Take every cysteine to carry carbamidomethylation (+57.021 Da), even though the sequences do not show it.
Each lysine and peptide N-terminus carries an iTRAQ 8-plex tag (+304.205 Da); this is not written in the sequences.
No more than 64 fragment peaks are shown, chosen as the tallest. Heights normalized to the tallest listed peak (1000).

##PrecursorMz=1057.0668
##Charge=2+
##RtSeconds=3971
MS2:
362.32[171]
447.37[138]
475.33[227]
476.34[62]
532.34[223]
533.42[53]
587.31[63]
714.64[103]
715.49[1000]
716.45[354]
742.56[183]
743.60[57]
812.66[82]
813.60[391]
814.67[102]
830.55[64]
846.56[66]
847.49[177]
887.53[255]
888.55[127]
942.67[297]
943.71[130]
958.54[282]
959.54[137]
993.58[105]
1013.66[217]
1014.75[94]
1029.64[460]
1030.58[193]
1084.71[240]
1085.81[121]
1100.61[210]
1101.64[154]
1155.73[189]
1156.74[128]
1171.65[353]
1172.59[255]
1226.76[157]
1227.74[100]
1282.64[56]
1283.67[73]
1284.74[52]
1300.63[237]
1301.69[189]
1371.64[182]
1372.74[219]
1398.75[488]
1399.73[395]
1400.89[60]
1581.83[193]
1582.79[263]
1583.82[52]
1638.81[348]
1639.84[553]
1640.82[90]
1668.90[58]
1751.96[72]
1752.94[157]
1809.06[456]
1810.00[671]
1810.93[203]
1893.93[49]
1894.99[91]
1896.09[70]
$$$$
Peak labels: 587.31 = y7 | 715.49 = y9 | 830.55 = y10 | 887.53 = y11 | 958.54 = y12 | 1029.64 = y13 | 1100.61 = y14 | 1171.65 = y15 | 1300.63 = y16 | 1371.64 = y17 | 1581.83 = y19 | 1638.81 = y20 | 1751.96 = y21 | 362.32 = b1 | 475.33 = b2 | 532.34 = b3 | 742.56 = b5 | 813.60 = b6 | 942.67 = b7 | 1013.66 = b8 | 1084.71 = b9 | 1155.73 = b10 | 1226.76 = b11 | 1398.75 = b13 | 1668.90 = b17 | 1282.64 = y16-H2O | 447.37 = a2 | 714.64 = a5 | 476.34 = b2+i | 533.42 = b3+i | 716.45 = y9+i | 743.60 = b5+i | 814.67 = b6+i | 888.55 = y11+i | 943.71 = b7+i | 959.54 = y12+i | 1014.75 = b8+i | 1030.58 = y13+i | 1085.81 = b9+i | 1101.64 = y14+i | 1156.74 = b10+i | 1172.59 = y15+i | 1227.74 = b11+i | 1301.69 = y16+i | 1399.73 = b13+i
Rank 1: GLGPLAEAAAAGDGAAAAGAAR (high, 99%)
Modified residues: only the fixed ones
Elemental formula: C82[13C]7H149N28[15N]O30
Precursor mass error: -1.9 ppm
Share of listed intensity explained: 73%
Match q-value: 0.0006
Precursor neutral mass: 2112.119 Da

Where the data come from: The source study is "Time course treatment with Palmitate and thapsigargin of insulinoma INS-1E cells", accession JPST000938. Sampled organism(s): Rattus rattus. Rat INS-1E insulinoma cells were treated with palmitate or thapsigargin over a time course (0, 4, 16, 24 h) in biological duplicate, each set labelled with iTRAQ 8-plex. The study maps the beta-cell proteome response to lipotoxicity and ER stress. Proteins were proteolysed with trypsin. The spectra come from LTQ Orbitrap Velos, and fragmentation was by CID. The fragment scans are low resolution (about ±0.5 m/z).